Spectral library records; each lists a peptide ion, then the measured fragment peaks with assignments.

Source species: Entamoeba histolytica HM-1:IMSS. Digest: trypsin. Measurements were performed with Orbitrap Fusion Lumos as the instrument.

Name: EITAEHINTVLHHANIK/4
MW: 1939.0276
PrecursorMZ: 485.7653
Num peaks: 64
152.107 7
157.097 8
157.133 7
169.133 10
171.113 16
173.092 20
173.128 11
175.119 14
197.128 100
200.140 9
214.086 9
215.139 52 a2
223.155 10
225.123 11 b2-18
231.113 14
243.134 6 b2
244.166 13
244.213 52
249.099 9
249.123 7
251.103 7
251.150 8
260.197 17 y2
267.108 12
291.672 9 y5^2
300.203 20
326.171 16 b3-18
331.169 23
338.146 9 int. AEH
345.167 12
360.201 20 y6^2
369.190 6
374.240 7 y3
401.189 14
439.195 10 int. TAEH
445.277 15 y4
453.241 6
466.267 24 y12^3
503.276 14
507.267 22
509.278 9 y13^3
532.959 23 y14^3
552.276 7
565.314 6 y5-17
566.641 22 y15^3
573.823 14 y10^2
582.336 35 y5
630.365 21 y11^2
654.300 13
666.321 8
675.366 10
687.440 9
689.325 7
693.370 8
698.895 11 y12^2
719.394 22 y6
719.863 12
720.375 7
737.373 15
763.413 7 y13^2
767.366 9
801.370 24
832.482 14 y7
979.519 8
How sure: firm, 99%

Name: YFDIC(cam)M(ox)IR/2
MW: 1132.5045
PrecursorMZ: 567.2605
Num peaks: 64
119.049 2
120.081 40 imm F
129.102 6
130.086 3
136.076 100 imm Y
147.044 2
147.113 5
157.133 7
175.119 9 y1
185.129 3
185.165 3
199.108 3
199.181 3
201.087 2
201.123 5
213.160 2
215.139 2
235.108 2 int. FD-28
242.150 4
244.213 10
254.150 4
259.075 2
263.103 3 int. FD
267.116 4
270.145 2
277.085 2
283.144 45 a2
288.202 2 y2
300.203 4
304.164 2
311.139 5 b2
371.239 2 y3-64
426.166 10 b3
435.239 2 y3
469.251 3
499.265 4
500.216 2
518.228 2
526.259 2
531.271 15 y4-64
533.249 4
582.335 4
595.269 14 y4
631.313 2
644.354 14 y5-64
646.332 4
674.329 3
681.404 3
685.399 4
708.352 11 y5
734.407 3
745.401 2
749.396 6
759.380 52 y6-64
798.483 2
803.418 2
823.378 33 y6
862.481 2
885.493 6
900.466 6
906.448 14 y7-64
949.490 3
970.445 10 y7
997.519 4
How sure: firm, 99%